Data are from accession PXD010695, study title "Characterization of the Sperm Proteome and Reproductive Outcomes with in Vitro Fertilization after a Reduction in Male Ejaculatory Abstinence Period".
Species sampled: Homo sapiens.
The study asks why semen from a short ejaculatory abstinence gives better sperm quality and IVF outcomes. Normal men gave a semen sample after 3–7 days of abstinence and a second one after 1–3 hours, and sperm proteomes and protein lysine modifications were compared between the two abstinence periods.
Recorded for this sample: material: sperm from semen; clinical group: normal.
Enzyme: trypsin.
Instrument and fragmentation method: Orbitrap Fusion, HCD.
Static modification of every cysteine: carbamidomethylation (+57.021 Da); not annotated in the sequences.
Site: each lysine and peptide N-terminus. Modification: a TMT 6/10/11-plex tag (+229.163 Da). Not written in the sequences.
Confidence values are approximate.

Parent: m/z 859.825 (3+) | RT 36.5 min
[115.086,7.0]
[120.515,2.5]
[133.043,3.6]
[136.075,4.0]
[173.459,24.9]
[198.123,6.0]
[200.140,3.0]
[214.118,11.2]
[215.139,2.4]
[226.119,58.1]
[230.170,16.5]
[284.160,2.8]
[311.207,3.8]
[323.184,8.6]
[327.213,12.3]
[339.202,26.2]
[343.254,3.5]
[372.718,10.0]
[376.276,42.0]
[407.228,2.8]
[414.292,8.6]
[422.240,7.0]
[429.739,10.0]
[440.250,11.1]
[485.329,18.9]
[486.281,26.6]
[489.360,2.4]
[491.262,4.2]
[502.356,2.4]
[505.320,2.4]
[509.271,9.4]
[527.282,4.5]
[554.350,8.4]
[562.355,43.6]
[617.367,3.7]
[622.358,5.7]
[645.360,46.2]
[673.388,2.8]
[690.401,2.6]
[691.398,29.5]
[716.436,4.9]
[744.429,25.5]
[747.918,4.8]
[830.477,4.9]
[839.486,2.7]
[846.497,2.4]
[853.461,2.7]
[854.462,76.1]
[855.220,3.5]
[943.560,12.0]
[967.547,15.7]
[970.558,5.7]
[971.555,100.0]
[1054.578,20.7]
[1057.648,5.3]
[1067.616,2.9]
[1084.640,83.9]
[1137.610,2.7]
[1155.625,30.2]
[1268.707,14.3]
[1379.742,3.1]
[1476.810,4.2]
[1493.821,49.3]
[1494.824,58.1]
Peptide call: LAACVNLIPQITSIYEWK 99%
Chemical formula: C114[13C]8H195N25[15N]2O31S | Calculated monoisotopic mass: 2576.4442 Da | Explained intensity: 81% | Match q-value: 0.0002 | Source protein: Protein CutA (CUTA, O60888) | Protein positions: 93-110 | Precursor neutral mass: 2576.453 Da | Residues whose order the peaks leave open: N6-L7, P9-Q10
Explained peaks: 133.043 imm(C(cam)), 136.075 imm(Y), 198.123 int PQ-CO, 214.118 int VN, 215.139 int IT, 226.119 int PQ, 230.170 cleaved tag, 339.202 int IPQ, 343.254 b1, 376.276 y1, 414.292 b2, 440.250 int PQIT, 485.329 b3, 527.282 int PQITS, 562.355 y2, 617.367 a4, 645.360 b4, 673.388 y3-H2O, 691.398 y3, 716.436 a5, 744.429 b5, 854.462 y4, 943.560 a7, 967.547 y5, 971.555 b7, 1054.578 y6, 1067.616 b8-NH3, 1084.640 b8, 1137.610 y7-H2O, 1155.625 y7, 1268.707 y8, 1379.742 y9-NH3, 1493.821 y10, 1494.824 y10 iso1